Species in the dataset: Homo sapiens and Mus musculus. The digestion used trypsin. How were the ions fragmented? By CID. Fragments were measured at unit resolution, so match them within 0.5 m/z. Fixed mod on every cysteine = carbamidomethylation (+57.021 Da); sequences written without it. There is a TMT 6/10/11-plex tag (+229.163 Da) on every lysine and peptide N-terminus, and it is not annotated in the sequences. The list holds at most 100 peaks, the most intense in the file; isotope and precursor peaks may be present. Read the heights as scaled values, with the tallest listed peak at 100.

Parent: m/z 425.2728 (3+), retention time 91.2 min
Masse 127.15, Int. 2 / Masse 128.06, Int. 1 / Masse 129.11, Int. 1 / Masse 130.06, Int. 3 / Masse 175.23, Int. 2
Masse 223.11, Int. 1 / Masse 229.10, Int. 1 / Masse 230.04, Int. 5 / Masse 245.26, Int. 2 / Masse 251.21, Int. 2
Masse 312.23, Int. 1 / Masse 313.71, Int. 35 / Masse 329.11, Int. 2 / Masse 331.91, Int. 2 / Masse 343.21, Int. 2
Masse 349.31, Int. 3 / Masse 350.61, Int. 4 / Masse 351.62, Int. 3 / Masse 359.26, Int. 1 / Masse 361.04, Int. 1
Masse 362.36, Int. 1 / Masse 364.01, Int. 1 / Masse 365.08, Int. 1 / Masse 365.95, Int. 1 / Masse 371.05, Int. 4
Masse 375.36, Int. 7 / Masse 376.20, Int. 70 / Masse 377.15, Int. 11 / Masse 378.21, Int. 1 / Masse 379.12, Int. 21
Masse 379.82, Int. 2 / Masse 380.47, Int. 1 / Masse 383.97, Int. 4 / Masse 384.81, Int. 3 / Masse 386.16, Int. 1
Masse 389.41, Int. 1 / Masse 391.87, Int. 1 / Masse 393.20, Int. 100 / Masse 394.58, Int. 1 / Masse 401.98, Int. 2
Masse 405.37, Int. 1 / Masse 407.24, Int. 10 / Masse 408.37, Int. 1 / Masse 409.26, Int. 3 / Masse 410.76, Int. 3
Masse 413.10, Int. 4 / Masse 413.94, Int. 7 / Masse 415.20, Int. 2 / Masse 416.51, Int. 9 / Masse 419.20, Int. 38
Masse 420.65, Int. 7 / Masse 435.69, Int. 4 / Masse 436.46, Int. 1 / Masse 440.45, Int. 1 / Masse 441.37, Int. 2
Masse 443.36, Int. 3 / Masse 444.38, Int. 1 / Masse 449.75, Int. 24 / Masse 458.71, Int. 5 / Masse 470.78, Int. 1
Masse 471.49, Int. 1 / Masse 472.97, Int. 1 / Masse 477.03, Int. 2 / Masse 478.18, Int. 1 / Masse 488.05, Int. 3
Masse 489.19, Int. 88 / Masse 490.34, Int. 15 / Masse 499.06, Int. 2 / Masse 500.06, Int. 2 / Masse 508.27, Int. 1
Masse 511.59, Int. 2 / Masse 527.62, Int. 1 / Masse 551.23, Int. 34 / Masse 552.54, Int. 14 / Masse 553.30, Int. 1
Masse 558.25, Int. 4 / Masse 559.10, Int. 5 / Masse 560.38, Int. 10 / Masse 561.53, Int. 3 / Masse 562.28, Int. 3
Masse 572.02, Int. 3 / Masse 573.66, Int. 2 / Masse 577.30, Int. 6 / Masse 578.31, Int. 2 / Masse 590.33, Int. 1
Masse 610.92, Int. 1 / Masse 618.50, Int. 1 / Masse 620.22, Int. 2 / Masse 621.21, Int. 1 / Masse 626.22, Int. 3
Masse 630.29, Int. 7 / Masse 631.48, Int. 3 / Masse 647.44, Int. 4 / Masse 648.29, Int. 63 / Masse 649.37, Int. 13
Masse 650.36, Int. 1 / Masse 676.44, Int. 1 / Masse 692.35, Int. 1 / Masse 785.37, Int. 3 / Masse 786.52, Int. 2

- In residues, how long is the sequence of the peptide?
  7 amino acid residues.

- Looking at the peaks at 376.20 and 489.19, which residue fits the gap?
  The separation is 112.99, consistent with leucine or isoleucine (L/I) at residue mass 113.08.

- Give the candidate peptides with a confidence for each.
  - FLSAHLK (99%)

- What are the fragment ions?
  313.71 -> y3++, 376.20 -> y1, 393.20 -> b5++ or y5++, 419.20 -> parent-H2O+++, 449.75 -> b6++ or y6++, 489.19 -> y2, 577.30 -> b3, 578.31 -> b3 isotope, 630.29 -> b4-H2O, 631.48 -> b4-H2O isotope, 648.29 -> b4, 649.37 -> b4 isotope, 785.37 -> b5, 786.52 -> b5 isotope

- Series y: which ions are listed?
  y1, y2 and y3.